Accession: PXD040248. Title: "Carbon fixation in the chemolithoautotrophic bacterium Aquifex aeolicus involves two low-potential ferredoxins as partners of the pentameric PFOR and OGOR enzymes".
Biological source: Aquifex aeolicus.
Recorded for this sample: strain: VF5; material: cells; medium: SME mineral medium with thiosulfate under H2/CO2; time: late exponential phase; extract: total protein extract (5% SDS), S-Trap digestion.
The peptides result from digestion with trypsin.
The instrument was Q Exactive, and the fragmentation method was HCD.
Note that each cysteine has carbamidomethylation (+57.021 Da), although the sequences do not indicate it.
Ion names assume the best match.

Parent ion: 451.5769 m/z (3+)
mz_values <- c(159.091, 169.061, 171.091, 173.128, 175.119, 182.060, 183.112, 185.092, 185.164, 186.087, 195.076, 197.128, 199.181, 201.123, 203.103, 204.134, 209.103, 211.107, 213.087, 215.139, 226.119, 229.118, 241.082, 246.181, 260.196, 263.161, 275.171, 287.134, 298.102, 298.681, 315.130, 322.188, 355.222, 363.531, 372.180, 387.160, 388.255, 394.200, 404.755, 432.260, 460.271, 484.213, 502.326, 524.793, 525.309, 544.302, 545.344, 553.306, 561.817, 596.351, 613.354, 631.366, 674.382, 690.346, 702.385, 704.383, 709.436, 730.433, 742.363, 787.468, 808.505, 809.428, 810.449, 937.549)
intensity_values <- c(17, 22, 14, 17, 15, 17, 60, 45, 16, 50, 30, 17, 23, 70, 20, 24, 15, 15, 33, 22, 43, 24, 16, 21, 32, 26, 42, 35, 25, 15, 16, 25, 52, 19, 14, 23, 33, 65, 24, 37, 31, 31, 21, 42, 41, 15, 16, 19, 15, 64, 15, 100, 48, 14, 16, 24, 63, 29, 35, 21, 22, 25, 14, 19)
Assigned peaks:
ion	m/z
y2 +GK	204.134
y3 +A	275.171
y4 +I	388.255
y5 +H	525.309
y5(2+)	263.161
y6 +A	596.351
y6(2+)	298.681
y7 +L	709.436
y7(2+)	355.222
y8 +V	808.505
y8(2+)	404.755
y9 +E	937.549
y11(2+) +GQ	561.817
y9-H2O(2+)	460.271
y10-NH3(2+)	524.793
y11-NH3(2+)	553.306
b2-H2O	213.087
a2	203.103
internal TGQ	287.134
internal GQE	315.130
internal LAH	322.188
Putative peptide: ETGQEVLAHIAGK [very strong]
Mods: none; Molecular formula: C58H97N17O20; Calculated monoisotopic mass: 1351.7096 Da; Error: -0.5 ppm; Explained intensity: 35%; Bond coverage: 9 of 12; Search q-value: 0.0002; Species: Aquifex aeolicus; Cleavage: one end was not made by the enzyme; Stretches of unproven order: E1-T2, G3-Q4, G12-K13